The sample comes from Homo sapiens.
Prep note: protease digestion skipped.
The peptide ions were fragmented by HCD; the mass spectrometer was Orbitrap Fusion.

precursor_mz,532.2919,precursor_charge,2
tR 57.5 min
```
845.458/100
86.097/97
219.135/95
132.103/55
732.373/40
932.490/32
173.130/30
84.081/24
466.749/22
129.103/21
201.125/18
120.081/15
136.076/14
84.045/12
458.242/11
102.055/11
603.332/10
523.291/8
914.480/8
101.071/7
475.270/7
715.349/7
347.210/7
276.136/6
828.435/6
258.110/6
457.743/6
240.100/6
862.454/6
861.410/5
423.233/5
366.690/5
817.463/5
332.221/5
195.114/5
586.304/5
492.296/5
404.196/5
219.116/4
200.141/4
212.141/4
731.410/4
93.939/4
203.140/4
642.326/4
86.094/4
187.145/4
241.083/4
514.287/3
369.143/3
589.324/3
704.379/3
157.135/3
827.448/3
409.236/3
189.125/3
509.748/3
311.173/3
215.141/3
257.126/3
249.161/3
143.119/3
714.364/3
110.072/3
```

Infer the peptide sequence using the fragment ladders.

Precursor: m/z 532.2919; charge: 2+; neutral mass: 1062.569 Da.

y ions: C-terminus first, starting mass water plus a proton (19.018):
y1 132.103: +113.085 = L/I
y2 219.135: +87.032 = S
y3 332.221: +113.086 = L/I
y5 589.324: +257.103 = possibly A + W, or E + Q
End of the y ladder to MH+: 474.25 = a gap of unknown composition

b series, N-terminal residue first, counted from a proton (1.007):
b2 200.141: +199.134 = possibly A + K
b3 347.210: +147.069 = F
b4 475.270: +128.060 = Q
b5 603.332: +128.062 = Q
b6 732.373: +129.041 = E
b7 845.458: +113.085 = L/I
b8 932.490: +87.032 = S
The gap from the last b ion to the whole peptide (MH+, less water) is 113.08, which corresponds to L/I

That gives (199.134 Da)FQQELSL; these steps do not settle the rest. Each L may be isoleucine.

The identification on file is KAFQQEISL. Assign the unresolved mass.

The gap of 199.134 is KA, calculated 199.132.
Its calculated mass is 1062.571 Da, and the precursor gives 1062.569.

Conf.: confident
Assigned peaks: b7 845.458, L/I immonium 86.097, y2 219.135, y1 132.103, b6 732.373, b8 932.490, K-17 immonium 84.081, b8^2+ 466.749, y2-18 201.125, F immonium 120.081, E-18 immonium 84.045, b4-17 458.242, E immonium 102.055, b5 603.332, parent-18^2+ 523.291, b8-18 914.480, Q immonium 101.071, b4 475.270, b6-17 715.349, b3 347.210, int FQ 276.136, b7-17 828.435, int QE 258.110, b8-18^2+ 457.743, int QE-18 240.100, b7^2+ 423.233, b6^2+ 366.690, a7 817.463, y3 332.221, b5-17 586.304, int FQQ 404.196, int AF 219.116, b2 200.141, y5 589.324, a6 704.379, b7-18 827.448, int QQ 257.126, b6-18 714.364